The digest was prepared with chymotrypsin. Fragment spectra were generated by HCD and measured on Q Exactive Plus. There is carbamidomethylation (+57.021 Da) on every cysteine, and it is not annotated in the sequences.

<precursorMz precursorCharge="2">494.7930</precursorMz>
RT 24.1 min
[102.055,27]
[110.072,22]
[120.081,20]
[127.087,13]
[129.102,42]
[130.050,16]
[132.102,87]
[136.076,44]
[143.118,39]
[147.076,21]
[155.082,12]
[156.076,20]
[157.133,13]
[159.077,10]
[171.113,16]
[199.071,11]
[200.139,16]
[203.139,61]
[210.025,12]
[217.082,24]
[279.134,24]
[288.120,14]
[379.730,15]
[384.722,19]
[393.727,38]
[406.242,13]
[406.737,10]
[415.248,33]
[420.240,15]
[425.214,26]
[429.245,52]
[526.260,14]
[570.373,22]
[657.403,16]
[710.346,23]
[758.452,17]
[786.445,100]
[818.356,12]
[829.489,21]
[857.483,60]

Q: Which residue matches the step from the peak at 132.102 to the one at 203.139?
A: The gap is 71.037, which matches alanine (A), residue mass 71.037.

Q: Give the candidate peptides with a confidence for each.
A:
#1 KRITASEAL (confident, 99%)

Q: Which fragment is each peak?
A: [(132.102, "y1 +L"), (203.139, "y2 +A"), (570.373, "b5"), (657.403, "b6 +S"), (786.445, "b7 +E"), (393.727, "b7++"), (857.483, "b8 +A"), (429.245, "b8++"), (384.722, "b7-H2O++"), (420.240, "b8-H2O++"), (758.452, "a7"), (829.489, "a8"), (159.077, "int(AS)"), (199.071, "int(SE-H2O)"), (217.082, "int(SE)"), (288.120, "int(ASE)"), (102.055, "E immonium")]

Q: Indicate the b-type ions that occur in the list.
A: b5, b6, b7 and b8.

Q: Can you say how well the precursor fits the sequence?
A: Against the calculated m/z of 494.7929, the error is +0.2 ppm.